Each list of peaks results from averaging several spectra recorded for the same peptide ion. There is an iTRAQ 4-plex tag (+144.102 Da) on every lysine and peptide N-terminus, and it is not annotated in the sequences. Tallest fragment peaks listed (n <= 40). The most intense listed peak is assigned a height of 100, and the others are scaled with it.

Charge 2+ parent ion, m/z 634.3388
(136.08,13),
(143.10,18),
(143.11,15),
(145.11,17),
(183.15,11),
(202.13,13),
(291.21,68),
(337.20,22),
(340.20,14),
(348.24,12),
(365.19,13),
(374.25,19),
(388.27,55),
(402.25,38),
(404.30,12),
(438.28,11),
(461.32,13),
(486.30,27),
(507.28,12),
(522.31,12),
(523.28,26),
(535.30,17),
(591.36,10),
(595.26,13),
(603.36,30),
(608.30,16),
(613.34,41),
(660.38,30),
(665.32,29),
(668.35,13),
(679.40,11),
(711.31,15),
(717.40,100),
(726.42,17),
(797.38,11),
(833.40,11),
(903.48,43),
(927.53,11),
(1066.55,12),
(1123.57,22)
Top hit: GYWGGPAFLR (prob. 99%)
Mods: only the fixed ones
Calculated mass: 1266.6631 Da
Matched intensity: 41%
Order not fixed by the main ion series: P6-A7, F8-R10
Peak labels:
mz,ion
603.36,y5
660.38,y6
717.40,y7
903.48,y8
1066.55,y9
365.19,b2
608.30,b4
665.32,b5
833.40,b7
337.20,a2
523.28,a3
136.08,immonium Y
145.11,whole tag

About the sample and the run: The analysed material came from Plasmodium falciparum. Peptide fragmentation: HCD.